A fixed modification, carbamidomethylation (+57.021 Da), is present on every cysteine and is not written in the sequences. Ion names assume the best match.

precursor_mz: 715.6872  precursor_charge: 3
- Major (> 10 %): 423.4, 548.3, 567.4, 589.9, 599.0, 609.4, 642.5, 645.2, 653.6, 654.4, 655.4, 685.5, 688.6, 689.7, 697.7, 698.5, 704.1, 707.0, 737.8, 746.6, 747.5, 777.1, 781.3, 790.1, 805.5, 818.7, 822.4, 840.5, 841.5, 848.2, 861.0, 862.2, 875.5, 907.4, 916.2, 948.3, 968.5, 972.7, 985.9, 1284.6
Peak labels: 423.4 [y3 +FTR]; 567.4 [y5 +GS]; 654.4 [y6 +S]; 840.5 [y7 +W]; 968.5 [y8 +Q]; 642.5 [y10++ +WE]; 916.2 [y15++]; 972.7 [y16++ +L]; 653.6 [b11++]; 746.6 [b12++ +W]; 790.1 [b13++ +S]; 818.7 [b14++ +G]; 862.2 [b15++ +S]; 985.9 [b17++ +FT]; 822.4 [y7-H2O]; 655.4 [y6 iso1]; 841.5 [y7 iso1]
Likeliest peptide: SNLPLHSLWEQWSGSFTR
Reliability: 0.99
Close rivals: none
PTMs: none
Formula: C98H141N27O28
Monoisotopic mass: 2144.0439 Da
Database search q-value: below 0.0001
Order taken from the database: S1-N2, P4-L8, W9-E10, F16-T17

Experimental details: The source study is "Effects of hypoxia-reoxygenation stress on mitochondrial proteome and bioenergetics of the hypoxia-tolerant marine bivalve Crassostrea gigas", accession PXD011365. Origin (species): Magallana gigas. Digestion enzyme: trypsin. The fragment scans are low resolution (about ±0.5 m/z).